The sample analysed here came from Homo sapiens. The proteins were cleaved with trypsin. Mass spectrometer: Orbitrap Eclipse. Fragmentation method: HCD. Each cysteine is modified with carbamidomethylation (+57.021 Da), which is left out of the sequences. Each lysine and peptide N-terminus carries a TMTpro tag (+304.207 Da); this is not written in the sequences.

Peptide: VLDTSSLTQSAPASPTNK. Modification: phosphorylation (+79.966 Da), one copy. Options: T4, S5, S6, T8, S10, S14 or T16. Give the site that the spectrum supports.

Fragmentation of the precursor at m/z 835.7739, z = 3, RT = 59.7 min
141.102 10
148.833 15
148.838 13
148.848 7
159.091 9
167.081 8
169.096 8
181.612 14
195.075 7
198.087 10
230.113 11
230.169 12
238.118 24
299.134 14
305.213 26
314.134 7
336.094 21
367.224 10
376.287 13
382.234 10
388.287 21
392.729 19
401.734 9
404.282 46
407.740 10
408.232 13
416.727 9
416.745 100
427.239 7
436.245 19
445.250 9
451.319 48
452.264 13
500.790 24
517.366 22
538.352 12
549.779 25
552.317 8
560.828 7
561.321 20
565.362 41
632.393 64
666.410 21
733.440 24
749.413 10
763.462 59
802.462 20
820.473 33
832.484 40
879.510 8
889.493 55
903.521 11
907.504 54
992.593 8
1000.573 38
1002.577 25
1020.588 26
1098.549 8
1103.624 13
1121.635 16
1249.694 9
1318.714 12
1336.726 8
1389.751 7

On the basis of y4^2+ at 382.234, y3 at 666.410 and y4 at 763.462, the site that fits is S14, not T16. y7^2+ at 549.779, y7 at 1098.549 and b10 at 1336.726 will fit S14 but will not fit S10. The site that agrees with y7^2+ at 549.779, b8 at 1121.635 and b9 at 1249.694 is S14 and not T8. The peptide is VLDTSSLTQSAPAS(ph)PTNK, with the modification on S14.

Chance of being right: 99%
Peaks accounted for:
451.319,y1
565.362,y2
666.410,y3
763.462,y4
382.234,y4^2+
1098.549,y7
549.779,y7^2+
404.282,b1
517.366,b2
632.393,b3
733.440,b4
820.473,b5
907.504,b6
1020.588,b7
1121.635,b8
1249.694,b9
1336.726,b10
832.484,y5-98
416.745,y5-98^2+
903.521,y6-98
452.264,y6-98^2+
1000.573,y7-98
500.790,y7-98^2+
802.462,b5-18
889.493,b6-18
1002.577,b7-18
1103.624,b8-18
1318.714,b10-18
1389.751,b11-18
376.287,a1
879.510,a6
992.593,a7
141.102,internal AP-28
169.096,internal AP
230.113,internal TQ
336.094,internal PAS(ph)
305.213,cleaved tag